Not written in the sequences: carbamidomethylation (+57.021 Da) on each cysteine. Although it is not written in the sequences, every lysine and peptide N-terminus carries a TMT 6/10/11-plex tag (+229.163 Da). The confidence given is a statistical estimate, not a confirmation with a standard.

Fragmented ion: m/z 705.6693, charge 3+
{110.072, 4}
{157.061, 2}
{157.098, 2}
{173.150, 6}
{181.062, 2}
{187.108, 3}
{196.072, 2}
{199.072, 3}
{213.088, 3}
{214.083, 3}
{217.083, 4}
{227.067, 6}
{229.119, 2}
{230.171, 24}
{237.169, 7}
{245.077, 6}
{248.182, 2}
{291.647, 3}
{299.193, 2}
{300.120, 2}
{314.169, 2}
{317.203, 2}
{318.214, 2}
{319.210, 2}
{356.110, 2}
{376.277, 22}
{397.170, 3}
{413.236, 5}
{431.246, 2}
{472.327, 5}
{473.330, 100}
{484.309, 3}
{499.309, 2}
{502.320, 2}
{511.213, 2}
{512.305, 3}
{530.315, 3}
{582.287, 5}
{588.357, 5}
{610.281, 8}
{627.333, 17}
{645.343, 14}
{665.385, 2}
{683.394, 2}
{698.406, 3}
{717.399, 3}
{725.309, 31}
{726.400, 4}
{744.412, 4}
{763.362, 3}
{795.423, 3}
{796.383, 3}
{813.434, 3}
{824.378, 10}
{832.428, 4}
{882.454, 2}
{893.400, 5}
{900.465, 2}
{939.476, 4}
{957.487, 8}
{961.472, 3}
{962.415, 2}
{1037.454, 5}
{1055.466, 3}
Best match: S[Phospho]NVDVSSGVEDEDPK
Chance of being right: 0.99
Other candidates: none found
Modified residues: phosphorylation on S1
Molecular formula: C79[13C]8H142N19[15N]2O37P
Theoretical neutral mass: 2113.9822 Da
Explained intensity: 77%
Backbone bonds with an ion: 12 of 14
Source protein: Membrane-associated phosphatidylinositol transfer protein 3 (Pitpnm3, Q3UHE1)
Location: 321-335
Neutral mass: 2113.986 Da
Order not fixed by the main ion series: S6-G8
Marked peaks: 473.330 y2, 725.309 b4, 230.171 tag ion, 376.277 y1, 627.333 b4-H3PO4, 824.378 b5, 610.281 b3, 957.487 b8-H3PO4, 237.169 y2++, 245.077 internal-ED, 227.067 internal-ED-H2O, 1037.454 b8-H2O, 582.287 a3, 588.357 y3, 413.236 b2-H3PO4, 893.400 b6-H2O, 726.400 b5-H3PO4, 832.428 y5, 217.083 internal-ED-CO, 397.170 b1, 1055.466 b8, 187.108 internal-VS, 813.434 b6-H3PO4, 796.383 a5, 961.472 y6, 512.305 b3-H3PO4, 213.088 internal-DP, 717.399 y4, 900.465 b7-H3PO4, 157.098 internal-GV, 229.119 internal-VE, 511.213 b2, 314.169 internal-VDV

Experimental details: The specimen is from Mus musculus. Conditions of this sample: strain: C57BL/6J; material: pancreatic islets.